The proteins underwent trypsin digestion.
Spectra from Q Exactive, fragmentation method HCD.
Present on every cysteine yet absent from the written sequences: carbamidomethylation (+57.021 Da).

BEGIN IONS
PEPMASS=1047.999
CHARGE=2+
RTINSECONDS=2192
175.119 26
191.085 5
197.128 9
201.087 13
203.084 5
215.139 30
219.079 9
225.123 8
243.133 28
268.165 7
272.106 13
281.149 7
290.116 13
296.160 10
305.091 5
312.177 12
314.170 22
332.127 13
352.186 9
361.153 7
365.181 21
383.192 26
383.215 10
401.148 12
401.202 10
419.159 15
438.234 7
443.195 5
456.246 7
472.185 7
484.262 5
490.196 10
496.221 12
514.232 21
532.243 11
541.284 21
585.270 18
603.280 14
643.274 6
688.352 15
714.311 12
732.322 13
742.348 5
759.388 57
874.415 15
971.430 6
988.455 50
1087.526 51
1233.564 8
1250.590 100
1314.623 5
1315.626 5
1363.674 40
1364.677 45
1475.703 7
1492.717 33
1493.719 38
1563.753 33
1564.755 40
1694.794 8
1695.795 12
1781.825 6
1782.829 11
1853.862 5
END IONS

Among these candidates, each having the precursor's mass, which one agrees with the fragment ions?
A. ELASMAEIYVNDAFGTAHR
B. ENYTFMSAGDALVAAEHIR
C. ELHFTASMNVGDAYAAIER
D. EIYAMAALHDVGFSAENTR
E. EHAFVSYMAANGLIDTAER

Selected: A, ELASMAEIYVNDAFGTAHR.

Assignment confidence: 99%
Peak labels: y1 at 175.119; y2 at 312.177; y3 at 383.215; y4 at 484.262; y5 at 541.284; y6 at 688.352; y7 at 759.388; y8 at 874.415; y9 at 988.455; y10 at 1087.526; y11 at 1250.590; y12 at 1363.674; y13 at 1492.717; y14 at 1563.753; y15 at 1694.794; y16 at 1781.825; b2 at 243.133; b3 at 314.170; b4 at 401.202; b5 at 532.243; b6 at 603.280; b7 at 732.322; y9-NH3 at 971.430; y11-NH3 at 1233.564; b2-H2O at 225.123; b3-H2O at 296.160; b4-H2O at 383.192; b5-H2O at 514.232; b6-H2O at 585.270; b7-H2O at 714.311; a2 at 215.139; SM-CO internal at 191.085; AE internal at 201.087; MA internal at 203.084; SM internal at 219.079; ASM-H2O internal at 272.106; ASM internal at 290.116; MAE internal at 332.127; ASMA internal at 361.153; SMAE internal at 419.159; y12 M+1 at 1364.677; y13 M+1 at 1493.719; y14 M+1 at 1564.755; y15 M+1 at 1695.795; y16 M+1 at 1782.829